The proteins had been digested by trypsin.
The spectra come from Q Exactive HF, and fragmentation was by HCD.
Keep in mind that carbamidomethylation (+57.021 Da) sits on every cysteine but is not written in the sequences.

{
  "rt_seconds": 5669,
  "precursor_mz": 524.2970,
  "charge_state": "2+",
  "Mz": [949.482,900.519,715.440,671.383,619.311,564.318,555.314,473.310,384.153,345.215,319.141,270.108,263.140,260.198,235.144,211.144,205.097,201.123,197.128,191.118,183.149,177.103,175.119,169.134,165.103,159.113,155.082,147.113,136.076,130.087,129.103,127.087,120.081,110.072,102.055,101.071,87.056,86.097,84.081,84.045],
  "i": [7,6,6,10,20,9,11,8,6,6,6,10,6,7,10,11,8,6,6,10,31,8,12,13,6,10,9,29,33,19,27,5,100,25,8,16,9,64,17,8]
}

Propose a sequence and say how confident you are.
FGQEIAAALK
Confidence in the match: very high

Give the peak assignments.
| m/z | ion |
|---|---|
| 147.11 | y1 +K |
| 260.20 | y2 +L |
| 473.31 | y5 +AAA |
| 715.44 | y7 +EI |
| 900.52 | y9 +GQ |
| 205.10 | b2 +FG |
| 129.10 | y1-H2O |
| 130.09 | y1-NH3 |
| 177.10 | a2 |
| 84.05 | E-H2O immonium |
| 84.08 | K-NH3 immonium |
| 86.10 | L/I immonium |
| 101.07 | Q immonium |
| 102.06 | E immonium |
| 120.08 | F immonium |

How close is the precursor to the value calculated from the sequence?
The calculated value is m/z 524.2953, and the resulting error is +3.2 ppm.

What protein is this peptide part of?
Carboxypeptidase (CELE_Y16B4A.2, K8ESM2, Caenorhabditis elegans), residues 408 to 417.

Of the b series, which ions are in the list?
b2.

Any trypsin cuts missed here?
No.